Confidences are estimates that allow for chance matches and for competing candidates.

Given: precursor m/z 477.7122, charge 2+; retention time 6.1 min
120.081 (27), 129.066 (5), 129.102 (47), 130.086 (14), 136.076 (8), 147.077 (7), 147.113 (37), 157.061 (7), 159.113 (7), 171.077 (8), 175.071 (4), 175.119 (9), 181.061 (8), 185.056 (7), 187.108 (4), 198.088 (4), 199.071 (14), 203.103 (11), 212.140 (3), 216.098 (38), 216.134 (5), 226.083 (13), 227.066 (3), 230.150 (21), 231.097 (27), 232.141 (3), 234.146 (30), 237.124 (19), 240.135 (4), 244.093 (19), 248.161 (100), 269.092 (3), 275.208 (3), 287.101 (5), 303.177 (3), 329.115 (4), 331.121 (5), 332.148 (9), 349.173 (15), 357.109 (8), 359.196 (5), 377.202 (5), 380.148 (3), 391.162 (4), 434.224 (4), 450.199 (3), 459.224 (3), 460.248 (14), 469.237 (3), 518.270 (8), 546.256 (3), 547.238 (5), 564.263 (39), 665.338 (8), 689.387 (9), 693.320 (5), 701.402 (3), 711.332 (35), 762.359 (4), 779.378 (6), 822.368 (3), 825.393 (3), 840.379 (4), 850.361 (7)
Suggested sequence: NEFSQDSK (firm, 99%)
PTMs: none
Chemical formula: C39H59N11O17
Calculated monoisotopic mass: 953.4090 Da
Mass error: +0.8 ppm
Backbone bonds with an ion: 6 of 7
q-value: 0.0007
From protein: Rhodanese-like domain-containing protein 9, chloroplastic (STR9, O48529)
Observed mass: 953.410 Da
Peak identities: imm. F at 120.081; y_1-H2O at 129.102; y_1-NH3 at 130.086; y_1 at 147.113; a_2 at 216.098; y_2-H2O at 216.134; b_2-H2O at 226.083; b_2-NH3 at 227.066; y_2 at 234.146; b_2 at 244.093; y_3-NH3 at 332.148; y_3 at 349.173; b_3 at 391.162; y_4-H2O at 459.224; y_5-H2O at 546.256; y_5-NH3 at 547.238; y_5 at 564.263; y_6-H2O at 693.320; y_6 at 711.332; y_7-H2O at 822.368; y_7 at 840.379

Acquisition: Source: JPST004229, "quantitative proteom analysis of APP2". The biological material was derived from Arabidopsis thaliana. The protein sample was treated with trypsin for digestion. Note that the data were acquired on Orbitrap Exploris 480 with HCD fragmentation.